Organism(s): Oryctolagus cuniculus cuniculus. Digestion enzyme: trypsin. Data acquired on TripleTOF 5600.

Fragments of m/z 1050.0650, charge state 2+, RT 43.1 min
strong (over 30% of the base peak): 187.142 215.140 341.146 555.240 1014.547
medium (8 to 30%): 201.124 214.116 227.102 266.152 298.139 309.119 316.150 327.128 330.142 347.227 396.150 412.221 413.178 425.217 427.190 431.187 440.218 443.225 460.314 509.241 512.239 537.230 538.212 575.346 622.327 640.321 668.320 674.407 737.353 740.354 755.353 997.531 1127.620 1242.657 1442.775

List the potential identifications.
1) TILSNQTVDIPENVDISLK, confident

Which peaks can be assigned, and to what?
187.142  a2+
201.124  int. LS
215.140  b2+
227.102  int. PE
298.139  int. TVD-H2O
316.150  int. TVD
330.142  int. SNQ
341.146  int. PEN
347.227  y3+
431.187  int. SNQT
443.225  int. LSNQ
460.314  y4+
555.240  int. PENVD
575.346  y5+
640.321  b6-NH3+
674.407  y6+
997.531  y9-NH3+
1014.547  y9+
1127.620  y10+
1242.657  y11+
1442.775  y13+

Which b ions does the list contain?
b2.